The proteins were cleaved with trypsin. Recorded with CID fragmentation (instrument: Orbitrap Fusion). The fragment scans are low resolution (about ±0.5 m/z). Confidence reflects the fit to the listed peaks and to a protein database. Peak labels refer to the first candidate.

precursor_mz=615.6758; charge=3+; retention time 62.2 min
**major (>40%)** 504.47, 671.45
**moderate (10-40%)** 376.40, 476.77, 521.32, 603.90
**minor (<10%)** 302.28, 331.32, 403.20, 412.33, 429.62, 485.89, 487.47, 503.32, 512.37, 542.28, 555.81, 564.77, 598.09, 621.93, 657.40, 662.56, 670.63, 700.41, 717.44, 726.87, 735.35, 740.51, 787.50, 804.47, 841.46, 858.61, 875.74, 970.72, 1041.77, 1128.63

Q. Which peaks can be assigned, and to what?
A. 376.40 (y1), 504.47 (y2), 717.44 (y4), 804.47 (y5), 603.90 (y9 2+), 331.32 (b1), 740.51 (b6), 841.46 (b7), 970.72 (b8), 485.89 (b8 2+), 1041.77 (b9), 521.32 (b9 2+), 1128.63 (b10), 564.77 (b10 2+), 671.45 (b12 2+), 487.47 (y2-NH3), 787.50 (y5-NH3), 412.33 (b7-H2O 2+), 476.77 (b8-H2O 2+), 555.81 (b10-H2O 2+), 662.56 (b12-H2O 2+)

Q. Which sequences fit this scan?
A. [+229.1629]-TPGGPTTEASNVQK[+229.1629] 0.99